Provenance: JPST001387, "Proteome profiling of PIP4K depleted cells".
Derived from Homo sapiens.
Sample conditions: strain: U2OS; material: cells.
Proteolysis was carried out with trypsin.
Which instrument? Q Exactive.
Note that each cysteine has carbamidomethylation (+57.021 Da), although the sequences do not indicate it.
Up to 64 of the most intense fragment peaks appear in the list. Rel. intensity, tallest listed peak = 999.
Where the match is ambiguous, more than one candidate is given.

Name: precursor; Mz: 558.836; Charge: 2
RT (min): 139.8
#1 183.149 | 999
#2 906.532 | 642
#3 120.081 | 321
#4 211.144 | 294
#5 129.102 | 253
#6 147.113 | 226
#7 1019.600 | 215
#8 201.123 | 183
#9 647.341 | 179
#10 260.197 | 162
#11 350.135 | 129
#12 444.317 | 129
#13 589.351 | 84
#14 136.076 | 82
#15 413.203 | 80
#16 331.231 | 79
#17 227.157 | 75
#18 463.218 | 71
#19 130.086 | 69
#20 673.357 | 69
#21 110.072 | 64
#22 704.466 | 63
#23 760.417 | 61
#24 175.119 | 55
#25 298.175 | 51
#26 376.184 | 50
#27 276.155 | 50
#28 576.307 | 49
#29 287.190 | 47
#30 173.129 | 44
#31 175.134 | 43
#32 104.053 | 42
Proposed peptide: PLSDFILALK [firm, 99%]
Modified residues: none
Molecular formula: C54H89N11O14
Monoisotopic mass: 1115.6590 Da
Intensity explained: 83%
Cleavages seen: 8 of 9
Protein: Mitochondrial chaperone BCS1 (BCS1L, Q9Y276)
Residues: 2-11
Neutral mass: 1115.657 Da
Order not fixed by the main ion series: F5-I6
Labelled peaks: 147.113 = y1; 260.197 = y2; 331.231 = y3; 444.317 = y4; 704.466 = y6; 906.532 = y8; 1019.600 = y9; 211.144 = b2; 298.175 = b3; 413.203 = b4; 673.357 = b6; 129.102 = y1-H2O; 130.086 = y1-NH3; 183.149 = a2; 173.129 = int. LS-CO; 201.123 = int. LS; 350.135 = int. SDF; 376.184 = int. DFI; 463.218 = int. LSDF; 120.081 = immonium F